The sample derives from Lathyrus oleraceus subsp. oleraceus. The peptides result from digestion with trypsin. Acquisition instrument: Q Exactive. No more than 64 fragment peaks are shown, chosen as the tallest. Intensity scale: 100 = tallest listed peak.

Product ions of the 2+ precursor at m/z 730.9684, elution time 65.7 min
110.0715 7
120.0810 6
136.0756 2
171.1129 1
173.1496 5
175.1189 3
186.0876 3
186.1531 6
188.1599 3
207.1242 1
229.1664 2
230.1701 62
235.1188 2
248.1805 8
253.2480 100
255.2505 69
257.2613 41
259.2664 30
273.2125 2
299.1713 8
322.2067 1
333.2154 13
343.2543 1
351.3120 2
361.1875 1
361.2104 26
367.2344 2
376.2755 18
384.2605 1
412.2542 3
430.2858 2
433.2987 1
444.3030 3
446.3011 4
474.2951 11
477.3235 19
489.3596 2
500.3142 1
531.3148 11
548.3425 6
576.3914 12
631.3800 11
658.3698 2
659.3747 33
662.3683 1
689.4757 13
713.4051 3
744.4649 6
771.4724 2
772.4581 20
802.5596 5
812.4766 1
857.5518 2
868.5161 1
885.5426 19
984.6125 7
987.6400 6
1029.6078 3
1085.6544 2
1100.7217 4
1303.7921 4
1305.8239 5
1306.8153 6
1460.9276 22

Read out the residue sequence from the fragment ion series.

For the precursor at m/z 730.9684 in charge state 2+, the neutral mass is 1459.922 Da.

y series, reading in from the C-terminus, initial value water plus a proton (19.018):
y1 376.2755: +357.2577 = K(+229.16)
y2 477.3235: +101.0480 = T
y3 576.3914: +99.0679 = V
y4 689.4757: +113.0843 = L/I
y5 802.5596: +113.0839 = L/I
y7 987.6400: +185.0804 = a mass that would fit A + N, or G + Q
y8 1100.7217: +113.0817 = L/I
From the last y ion to the intact peptide (MH+): 360.21 = M with the terminal +229.16

b series, read from the N-terminus, starting from a proton (1.007):
b1 361.2104: +360.2031 = M with the terminal +229.16
b2 474.2951: +113.0847 = L/I
b3 531.3148: +57.0197 = G
b4 659.3747: +128.0599 = Q
b5 772.4581: +113.0834 = L/I
b6 885.5426: +113.0845 = L/I
b7 984.6125: +99.0699 = V
b8 1085.6544: +101.0419 = T
Step from the last b ion to MH+ less water: 357.26 = K(+229.16)

The matched sequence, [+229.1629]-MLGQILVTK[+229.1629], has a theoretical mass of 1459.920 Da. The mass differences alone cannot distinguish L from I.

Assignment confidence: 0.99
Marked peaks: {"y1": 376.2755, "y2": 477.3235, "y3": 576.3914, "y4": 689.4757, "y5": 802.5596, "y7": 987.6400, "y8": 1100.7217, "b1": 361.2104, "b2": 474.2951, "b3": 531.3148, "b4": 659.3747, "b5": 772.4581, "b6": 885.5426, "b7": 984.6125, "b8": 1085.6544, "b6-NH3": 868.5161, "a1": 333.2154, "a2": 446.3011, "a4": 631.3800, "a5": 744.4649, "a6": 857.5518, "precursor": 1460.9276, "internal-LGQ": 299.1713, "internal-LGQI": 412.2542, "tag ion": 230.1701}